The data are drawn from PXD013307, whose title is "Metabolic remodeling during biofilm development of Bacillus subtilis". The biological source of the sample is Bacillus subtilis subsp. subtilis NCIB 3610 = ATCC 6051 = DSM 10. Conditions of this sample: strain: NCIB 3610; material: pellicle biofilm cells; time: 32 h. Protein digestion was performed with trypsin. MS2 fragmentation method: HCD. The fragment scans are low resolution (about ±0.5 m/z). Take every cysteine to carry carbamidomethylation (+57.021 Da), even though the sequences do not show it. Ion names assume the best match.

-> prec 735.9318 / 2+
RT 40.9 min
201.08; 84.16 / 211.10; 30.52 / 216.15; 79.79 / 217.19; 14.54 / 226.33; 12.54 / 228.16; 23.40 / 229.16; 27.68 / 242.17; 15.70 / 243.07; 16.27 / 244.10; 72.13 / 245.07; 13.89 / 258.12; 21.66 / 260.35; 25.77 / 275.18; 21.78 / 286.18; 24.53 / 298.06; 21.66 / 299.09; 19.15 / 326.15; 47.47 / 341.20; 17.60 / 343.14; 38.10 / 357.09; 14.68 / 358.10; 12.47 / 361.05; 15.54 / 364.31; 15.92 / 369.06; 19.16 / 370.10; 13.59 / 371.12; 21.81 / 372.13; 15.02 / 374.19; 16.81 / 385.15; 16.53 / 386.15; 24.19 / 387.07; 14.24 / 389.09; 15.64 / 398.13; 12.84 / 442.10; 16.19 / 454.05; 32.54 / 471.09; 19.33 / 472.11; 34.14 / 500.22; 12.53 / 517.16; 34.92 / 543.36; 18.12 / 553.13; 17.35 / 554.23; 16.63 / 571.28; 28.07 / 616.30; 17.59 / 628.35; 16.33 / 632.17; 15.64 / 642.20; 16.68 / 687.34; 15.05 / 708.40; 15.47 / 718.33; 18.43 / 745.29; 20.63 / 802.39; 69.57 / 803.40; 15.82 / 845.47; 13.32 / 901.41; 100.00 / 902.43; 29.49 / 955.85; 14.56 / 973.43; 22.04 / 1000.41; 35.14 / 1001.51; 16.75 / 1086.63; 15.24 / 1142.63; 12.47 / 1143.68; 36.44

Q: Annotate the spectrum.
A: b2 (216.15) | y2-NH3 (258.12) | y2 (275.18) | b4-NH3 (369.06) | y3 (374.19) | b4 (386.15) | y9++ (543.36) | y11++ (628.35) | y5 (632.17) | b7-H2O (708.40) | y6 (745.29) | y10 (1142.63)

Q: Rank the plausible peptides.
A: TNLGIQVIEEVKK (99%)

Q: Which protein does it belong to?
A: Sporulation initiation inhibitor protein Soj (soj, P37522), residues 190 to 202.